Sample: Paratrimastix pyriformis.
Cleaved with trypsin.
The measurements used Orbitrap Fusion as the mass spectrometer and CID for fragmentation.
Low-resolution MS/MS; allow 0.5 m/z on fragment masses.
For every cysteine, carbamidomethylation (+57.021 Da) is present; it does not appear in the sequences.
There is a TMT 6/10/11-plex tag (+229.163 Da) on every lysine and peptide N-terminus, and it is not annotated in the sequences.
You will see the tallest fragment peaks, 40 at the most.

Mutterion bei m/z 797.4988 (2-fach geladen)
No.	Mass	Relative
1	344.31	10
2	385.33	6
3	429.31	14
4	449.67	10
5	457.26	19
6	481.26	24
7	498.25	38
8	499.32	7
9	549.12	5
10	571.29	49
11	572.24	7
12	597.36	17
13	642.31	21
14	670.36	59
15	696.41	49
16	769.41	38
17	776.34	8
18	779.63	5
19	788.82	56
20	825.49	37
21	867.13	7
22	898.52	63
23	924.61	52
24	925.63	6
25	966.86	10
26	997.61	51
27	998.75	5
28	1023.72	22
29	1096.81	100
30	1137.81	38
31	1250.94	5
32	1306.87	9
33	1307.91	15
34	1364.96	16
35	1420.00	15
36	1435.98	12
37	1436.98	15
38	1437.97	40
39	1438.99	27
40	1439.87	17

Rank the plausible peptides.
1. GGLNVVEVVPILR [99%]

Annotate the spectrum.
y4 at 498.25; y5 at 597.36; y6 at 696.41; y7 at 825.49; y8 at 924.61; y9 at 1023.72; y10 at 1137.81; y11 at 1250.94; y12 at 1307.91; b2 at 344.31; b3 at 457.26; b4 at 571.29; b5 at 670.36; b6 at 769.41; b7 at 898.52; b8 at 997.61; b9 at 1096.81; b11 at 1306.87; b12 at 1420.00; y4-NH3 at 481.26; a3 at 429.31; a5 at 642.31; precursor-H2O++ at 788.82; y4 isotope at 499.32; b4 isotope at 572.24; y8 isotope at 925.63; b8 isotope at 998.75

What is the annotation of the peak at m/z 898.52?
mz=898.52; ion=b7; description=the first 7 residues (GGLNVVE), charge 1+

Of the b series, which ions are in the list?
b2, b3, b4, b5, b6, b7, b8, b9, b11 and b12.

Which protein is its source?
ADP-sugar pyrophosphatase (PAPYR_3045, A0ABQ8UQL0), residues 43 to 55.

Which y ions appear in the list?
y4, y5, y6, y7, y8, y9, y10, y11 and y12.